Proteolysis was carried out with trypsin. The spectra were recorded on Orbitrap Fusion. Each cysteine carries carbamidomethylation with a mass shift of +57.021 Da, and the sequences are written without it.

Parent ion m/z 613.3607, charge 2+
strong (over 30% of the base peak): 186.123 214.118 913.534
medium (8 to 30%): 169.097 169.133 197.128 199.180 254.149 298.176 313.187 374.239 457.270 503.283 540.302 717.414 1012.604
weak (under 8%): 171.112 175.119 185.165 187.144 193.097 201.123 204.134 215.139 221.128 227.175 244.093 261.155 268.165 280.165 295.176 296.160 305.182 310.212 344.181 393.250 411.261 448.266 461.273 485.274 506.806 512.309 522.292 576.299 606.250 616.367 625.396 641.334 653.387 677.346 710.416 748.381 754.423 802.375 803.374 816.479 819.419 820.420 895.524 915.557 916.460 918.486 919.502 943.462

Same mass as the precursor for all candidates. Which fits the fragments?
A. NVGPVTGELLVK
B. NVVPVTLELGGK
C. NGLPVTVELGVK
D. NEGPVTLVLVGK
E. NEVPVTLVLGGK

The answer is NVVPVTLELGGK, option B. Count the b and y ions that match: 3 for A, 13 for B, 0 for C, 2 for D and 4 for E.

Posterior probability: 0.99
Fragment ions:
- 169.13: internal VP-CO
- 171.11: internal LG
- 186.12: a2
- 187.14: internal TL-CO
- 197.13: internal VP
- 201.12: internal VT
- 204.13: y2
- 214.12: b2
- 215.14: internal TL
- 261.16: y3
- 280.17: internal PVT-H2O
- 295.18: b3-H2O
- 296.16: b3-NH3
- 298.18: internal PVT
- 313.19: b3
- 344.18: internal TLE
- 374.24: y4
- 411.26: internal PVTL
- 448.27: y9-H2O²⁺
- 457.27: y9²⁺
- 485.27: y5-H2O
- 503.28: y5
- 506.81: y10²⁺
- 540.30: internal PVTLE
- 616.37: y6
- 653.39: internal PVTLEL
- 717.41: y7
- 816.48: y8
- 895.52: y9-H2O
- 913.53: y9
- 1012.60: y10